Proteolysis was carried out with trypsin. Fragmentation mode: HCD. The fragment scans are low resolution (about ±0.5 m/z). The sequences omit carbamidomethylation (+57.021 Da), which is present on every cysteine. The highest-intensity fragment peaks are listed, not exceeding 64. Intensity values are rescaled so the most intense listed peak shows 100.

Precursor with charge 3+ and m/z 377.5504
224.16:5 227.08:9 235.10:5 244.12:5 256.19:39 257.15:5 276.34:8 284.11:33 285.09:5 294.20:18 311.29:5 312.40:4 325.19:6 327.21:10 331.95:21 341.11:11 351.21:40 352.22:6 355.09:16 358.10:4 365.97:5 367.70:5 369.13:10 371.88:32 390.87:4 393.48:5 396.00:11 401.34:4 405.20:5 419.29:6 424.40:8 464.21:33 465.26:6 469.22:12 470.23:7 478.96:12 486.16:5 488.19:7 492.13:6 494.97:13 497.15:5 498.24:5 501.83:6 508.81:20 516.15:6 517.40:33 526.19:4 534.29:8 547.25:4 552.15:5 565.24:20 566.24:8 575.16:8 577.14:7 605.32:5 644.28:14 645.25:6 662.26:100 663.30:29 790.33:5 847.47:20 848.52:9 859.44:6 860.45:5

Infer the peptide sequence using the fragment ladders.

With a charge of 3+, the precursor at m/z 377.5504 amounts to 1129.629 Da as a neutral molecule.

Starting from water plus a proton (19.018), the y series reads from the C-terminus:
y2 294.20: +275.18 = a gap (could be C(+57.02) + D, or F + K/Q, or K/Q + M(+15.99), in either order)
y3 351.21: +57.01 = G
y4 464.21: +113.00 = L/I
y5 565.24: +101.03 = T
y6 662.26: +97.02 = P
y8 847.47: +185.21 = a gap (could be A + N, or G + K/Q, in either order)
Intact peptide (MH+) less the final y ion: 283.17 = a gap (could be P + W, in either order)

The b series is read from the N-terminus and starts from a proton (1.007):
b2 284.11: +283.10 = a gap (could be P + W, in either order)
b3 341.11: +57.00 = G
b4 469.22: +128.11 = K/Q

So far the sequence reads <283.10>G(K/Q)PTLG<275.18>, with masses in place of the unread parts. Read L as L or I.

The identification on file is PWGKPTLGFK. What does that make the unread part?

PW weighs 283.132, for the gap of 283.10.
FK weighs 275.163, for the gap of 275.18.
The whole peptide comes to 1129.628 Da, against 1129.629 measured.

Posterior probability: 99%
Peak labels: 256.19 -> a2 | 284.11 -> b2 | 294.20 -> y2 | 331.95 -> y6²⁺ | 341.11 -> b3 | 351.21 -> y3 | 352.22 -> y3 isotope | 371.88 -> prec-H2O³⁺ | 390.87 -> b7²⁺ | 396.00 -> y7²⁺ | 419.29 -> b8²⁺ | 424.40 -> y8²⁺ | 464.21 -> y4 | 465.26 -> y4 isotope | 469.22 -> b4 | 517.40 -> y9²⁺ | 565.24 -> y5 | 662.26 -> y6 | 663.30 -> y6 isotope | 847.47 -> y8 | 848.52 -> y8 isotope